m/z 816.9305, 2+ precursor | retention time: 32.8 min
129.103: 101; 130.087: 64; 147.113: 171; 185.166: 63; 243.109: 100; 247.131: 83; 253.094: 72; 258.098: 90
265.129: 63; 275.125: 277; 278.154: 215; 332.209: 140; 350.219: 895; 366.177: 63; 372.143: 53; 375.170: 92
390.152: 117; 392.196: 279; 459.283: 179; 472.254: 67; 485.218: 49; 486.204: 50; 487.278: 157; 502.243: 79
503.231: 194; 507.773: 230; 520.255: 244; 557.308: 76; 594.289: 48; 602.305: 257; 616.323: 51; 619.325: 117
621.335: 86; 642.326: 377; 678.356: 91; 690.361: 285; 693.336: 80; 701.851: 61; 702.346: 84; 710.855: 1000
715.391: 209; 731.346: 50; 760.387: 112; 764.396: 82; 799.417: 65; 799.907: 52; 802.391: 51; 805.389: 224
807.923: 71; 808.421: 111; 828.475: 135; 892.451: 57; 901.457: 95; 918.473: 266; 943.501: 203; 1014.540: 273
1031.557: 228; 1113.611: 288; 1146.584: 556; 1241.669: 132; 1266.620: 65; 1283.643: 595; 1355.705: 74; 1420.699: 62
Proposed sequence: LVHHDIIDAVQNMK
Match confidence: 0.99
Modified residues: none; Chemical formula: C71H117N21O21S; Precursor mass error: +0.7 ppm; Share of listed intensity explained: 91%; Species: Photorhabdus laumondii; Precursor neutral mass: 1631.846 Da; Order taken from the database: none
Peak assignments: {"y1": 147.113, "y2": 278.154, "y3": 392.196, "y4": 520.255, "y5": 619.325, "y6": 690.361, "y7": 805.389, "y8": 918.473, "y9": 1031.557, "y10": 1146.584, "y11": 1283.643, "y11(2+)": 642.326, "y12": 1420.699, "y12(2+)": 710.855, "y13(2+)": 760.387, "b3": 350.219, "b4": 487.278, "b5": 602.305, "b6": 715.391, "b7": 828.475, "b8": 943.501, "b8(2+)": 472.254, "b9": 1014.540, "b9(2+)": 507.773, "b10": 1113.611, "b10(2+)": 557.308, "b11": 1241.669, "b11(2+)": 621.335, "b12": 1355.705, "b12(2+)": 678.356, "y1-H2O": 129.103, "y1-NH3": 130.087, "y3-NH3": 375.170, "y4-H2O": 502.243, "y4-NH3": 503.231, "y11-NH3": 1266.620, "y12-H2O(2+)": 701.851, "y12-NH3(2+)": 702.346, "b3-H2O": 332.209, "a2": 185.166, "a4": 459.283, "prec-H2O(2+)": 807.923, "prec-NH3(2+)": 808.421, "int QN": 243.109, "int HH-CO": 247.131, "int HD": 253.094, "int HH": 275.125, "int HDI": 366.177, "int HHD": 390.152}

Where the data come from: Biological source: Photorhabdus laumondii. Enzyme used for proteolysis: trypsin. The peptides were measured on Q Exactive.